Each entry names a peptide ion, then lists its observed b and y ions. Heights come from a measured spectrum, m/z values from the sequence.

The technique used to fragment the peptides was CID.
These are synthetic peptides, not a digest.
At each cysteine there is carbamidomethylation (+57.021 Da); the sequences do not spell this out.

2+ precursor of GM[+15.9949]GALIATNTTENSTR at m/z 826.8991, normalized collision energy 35
262.086 / 0.01 <b3>
276.167 / 0.02 <y2>
333.123 / 0.04 <b4>
363.199 / 0.04 <y3>
446.207 / 0.11 <b5>
461.715 / 0.02 <y8++>
477.242 / 0.17 <y4>
512.239 / 0.02 <y9++>
547.757 / 0.03 <y10++>
559.291 / 0.21 <b6>
604.299 / 0.01 <y11++>
606.284 / 0.07 <y5>
630.328 / 0.08 <b7>
660.841 / 0.03 <y12++>
696.360 / 0.04 <y13++>
707.332 / 0.16 <y6>
724.871 / 0.05 <y14++>
731.376 / 0.06 <b8>
798.388 / 0.07 <y15++>
808.380 / 0.61 <y7>
845.419 / 0.03 <b9>
922.422 / 0.30 <y8>
946.466 / 0.04 <b10>
1023.470 / 0.53 <y9>
1047.514 / 0.03 <b11>
1094.507 / 1.00 <y10>
1176.557 / 0.03 <b12>
1207.591 / 0.38 <y11>
1290.599 / 0.04 <b13>
1320.675 / 0.12 <y12>
1377.631 / 0.02 <b14>
1448.734 / 0.02 <y14>
1478.679 / 0.02 <b15>

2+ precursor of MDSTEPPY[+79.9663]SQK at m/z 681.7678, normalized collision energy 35
247.075 / 0.01 <b2>
334.107 / 0.01 <b3>
362.203 / 0.02 <y3>
400.173 / 0.02 <y6++>
435.154 / 0.01 <b4>
558.734 / 0.03 <y9++>
564.197 / 0.33 <b5>
616.248 / 0.02 <y10++>
661.250 / 0.02 <b6>
702.286 / 0.03 <y5>
799.339 / 1.00 <y6>
928.381 / 0.02 <y7>
1001.332 / 0.02 <b8>
1029.429 / 0.02 <y8>
1116.461 / 0.02 <y9>
1216.423 / 0.01 <b10>

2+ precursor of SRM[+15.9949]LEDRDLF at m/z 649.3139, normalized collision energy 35
510.232 / 1.00 <b8++>
550.298 / 0.62 <y4>
566.774 / 0.25 <b9++>
633.302 / 0.38 <b5>
665.325 / 0.38 <y5>
748.329 / 0.38 <b6>

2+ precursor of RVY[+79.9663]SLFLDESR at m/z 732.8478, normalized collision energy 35
256.177 / 0.01 <b2>
262.151 / 0.35 <y2>
391.194 / 0.51 <y3>
499.206 / 0.03 <b3>
506.221 / 0.18 <y4>
586.238 / 0.04 <b4>
602.276 / 0.03 <b9++>
619.305 / 0.17 <y5>
654.797 / 0.01 <y10++>
699.323 / 0.14 <b5>
766.373 / 0.14 <y6>
846.391 / 0.24 <b6>
879.457 / 0.06 <y7>
959.475 / 0.30 <b7>
966.489 / 0.04 <y8>
1074.502 / 1.00 <b8>
1203.545 / 0.44 <b9>
1209.519 / 0.07 <y9>
1290.577 / 0.03 <b10>
1308.587 / 0.10 <y10>

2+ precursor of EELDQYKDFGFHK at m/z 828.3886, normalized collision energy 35
284.172 / 0.08 <y2>
488.262 / 0.12 <y4>
585.291 / 0.25 <y9++>
615.262 / 0.04 <b5>
635.330 / 1.00 <y5>
642.804 / 0.17 <y10++>
699.346 / 0.62 <y11++>
750.357 / 0.54 <y6>
755.336 / 0.58 <b12++>
778.325 / 0.12 <b6>
878.452 / 0.29 <y7>
1021.447 / 0.58 <b8>
1041.515 / 0.33 <y8>
1168.516 / 0.08 <b9>
1169.574 / 0.21 <y9>
1284.601 / 0.08 <y10>
1372.606 / 0.17 <b11>
1509.664 / 0.08 <b12>

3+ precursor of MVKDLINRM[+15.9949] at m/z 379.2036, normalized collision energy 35
166.053 / 0.02 <y1>
218.602 / 0.02 <y3++>
231.116 / 0.06 <b2>
275.144 / 0.05 <y4++>
294.165 / 0.02 <b5++>
322.154 / 0.09 <y2>
350.707 / 0.16 <b6++>
436.197 / 0.69 <y3>
453.247 / 0.66 <y7++>
474.238 / 0.01 <b4>
485.779 / 0.04 <b8++>
502.781 / 1.00 <y8++>
549.281 / 0.03 <y4>
587.322 / 0.15 <b5>
700.406 / 0.01 <b6>
777.392 / 0.01 <y6>

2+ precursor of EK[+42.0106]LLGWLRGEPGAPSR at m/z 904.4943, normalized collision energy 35
300.155 / 0.03 <b2>
359.204 / 0.06 <y3>
413.239 / 0.05 <b3>
430.241 / 0.03 <y4>
487.262 / 0.01 <y5>
526.324 / 0.01 <b4>
583.345 / 0.02 <b5>
584.315 / 1.00 <y6>
613.325 / 0.02 <y11++>
641.836 / 0.06 <y12++>
689.878 / 0.01 <b12++>
698.378 / 0.04 <y13++>
713.358 / 0.02 <y7>
725.396 / 0.02 <b13++>
754.920 / 0.03 <y14++>
769.424 / 0.03 <b6>
770.379 / 0.16 <y8>
773.922 / 0.02 <b14++>
817.438 / 0.04 <b15++>
839.973 / 0.53 <y15++>
882.508 / 0.03 <b7>
926.480 / 0.02 <y9>
1038.609 / 0.09 <b8>
1039.564 / 0.06 <y10>
1095.631 / 0.06 <b9>
1224.674 / 0.74 <b10>
1225.644 / 0.61 <y11>
1321.726 / 0.01 <b11>
1378.748 / 0.07 <b12>
1449.785 / 0.12 <b13>
1633.870 / 0.03 <b15>

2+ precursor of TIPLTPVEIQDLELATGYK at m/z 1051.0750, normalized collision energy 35
312.192 / 0.01 <b3>
526.324 / 0.01 <b5>
788.417 / 0.04 <y14++>
838.941 / 0.04 <y15++>
944.009 / 1.00 <y17++>
1009.520 / 0.02 <y9>
1137.579 / 0.02 <y10>
1250.663 / 0.02 <y11>
1379.705 / 0.02 <y12>
1575.826 / 0.14 <y14>
1676.874 / 0.02 <y15>

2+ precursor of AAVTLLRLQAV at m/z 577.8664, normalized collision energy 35
189.123 / 0.08 <y2>
242.150 / 0.05 <b3>
317.182 / 0.04 <y3>
343.198 / 0.02 <b4>
419.779 / 0.01 <b8++>
430.266 / 0.08 <y4>
456.282 / 0.12 <b5>
457.295 / 0.03 <y8++>
483.808 / 0.24 <b9++>
506.829 / 0.05 <y9++>
519.327 / 1.00 <b10++>
569.366 / 0.21 <b6>
586.367 / 0.13 <y5>
699.451 / 0.24 <y6>
725.467 / 0.17 <b7>
812.535 / 0.05 <y7>
838.551 / 0.13 <b8>
913.583 / 0.07 <y8>
966.609 / 0.43 <b9>
1037.647 / 0.02 <b10>

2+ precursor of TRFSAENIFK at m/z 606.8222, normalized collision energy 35
258.156 / 0.06 <b2>
294.181 / 0.44 <y2>
346.672 / 0.03 <b6++>
403.693 / 0.08 <b7++>
404.714 / 0.02 <y7++>
405.224 / 0.02 <b3>
407.265 / 0.06 <y3>
460.235 / 0.16 <b8++>
492.257 / 0.04 <b4>
521.308 / 0.24 <y4>
533.769 / 0.04 <b9++>
556.298 / 0.04 <y9++>
563.294 / 0.10 <b5>
650.351 / 0.04 <y5>
692.336 / 0.27 <b6>
721.388 / 0.03 <y6>
806.379 / 0.54 <b7>
808.420 / 0.05 <y7>
919.463 / 1.00 <b8>
955.488 / 0.18 <y8>
1066.532 / 0.56 <b9>

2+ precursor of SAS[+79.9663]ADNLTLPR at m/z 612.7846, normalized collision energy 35
175.119 / 0.04 <y1>
272.172 / 1.00 <y2>
300.197 / 0.01 <y5++>
326.075 / 0.02 <b3>
385.256 / 0.63 <y3>
397.112 / 0.01 <b4>
450.251 / 0.01 <y8++>
486.303 / 0.67 <y4>
512.139 / 0.14 <b5>
533.750 / 0.10 <y9++>
569.269 / 0.10 <y10++>
599.388 / 0.18 <y5>
626.182 / 0.05 <b6>
713.430 / 0.20 <y6>
739.266 / 0.12 <b7>
828.457 / 0.15 <y7>
840.313 / 0.09 <b8>
899.495 / 0.10 <y8>
953.398 / 0.14 <b9>
1050.450 / 0.02 <b10>
1066.493 / 0.09 <y9>

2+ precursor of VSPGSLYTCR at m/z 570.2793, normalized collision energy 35
436.197 / 0.01 <y3>
477.229 / 1.00 <y8++>
520.745 / 0.03 <y9++>
541.298 / 0.02 <b6>
599.261 / 0.03 <y4>
953.451 / 0.04 <y8>